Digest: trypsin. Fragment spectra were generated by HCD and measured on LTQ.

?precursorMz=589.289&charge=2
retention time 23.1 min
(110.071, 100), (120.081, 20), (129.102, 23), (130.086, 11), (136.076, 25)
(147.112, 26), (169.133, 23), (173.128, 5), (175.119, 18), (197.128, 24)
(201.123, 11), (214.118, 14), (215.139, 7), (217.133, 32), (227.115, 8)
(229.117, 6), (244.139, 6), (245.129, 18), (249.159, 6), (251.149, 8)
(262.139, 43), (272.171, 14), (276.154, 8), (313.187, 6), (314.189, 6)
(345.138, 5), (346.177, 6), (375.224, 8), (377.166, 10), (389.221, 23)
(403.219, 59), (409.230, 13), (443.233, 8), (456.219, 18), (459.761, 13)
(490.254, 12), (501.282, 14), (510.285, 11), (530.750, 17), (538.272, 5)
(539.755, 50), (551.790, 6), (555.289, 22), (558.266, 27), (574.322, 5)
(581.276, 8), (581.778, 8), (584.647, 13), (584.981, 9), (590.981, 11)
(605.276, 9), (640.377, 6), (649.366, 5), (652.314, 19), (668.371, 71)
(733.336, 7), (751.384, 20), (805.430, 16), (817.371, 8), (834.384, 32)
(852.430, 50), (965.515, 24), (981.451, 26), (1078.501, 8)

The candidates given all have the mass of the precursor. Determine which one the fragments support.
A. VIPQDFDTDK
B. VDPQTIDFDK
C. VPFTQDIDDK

C, VPFTQDIDDK. Counting the matched b and y ions gives 4 for A, 4 for B and 11 for C.

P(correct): 99%
Peak assignments:
- 147.112: y1
- 262.139: y2
- 377.166: y3
- 490.254: y4
- 605.276: y5
- 733.336: y6
- 834.384: y7
- 981.451: y8
- 1078.501: y9
- 539.755: y9^2
- 197.128: b2
- 129.102: y1-18
- 130.086: y1-17
- 530.750: y9-18^2
- 555.289: b5-18
- 169.133: a2
- 345.138: int. TQD
- 346.177: int. PFT
- 120.081: immonium F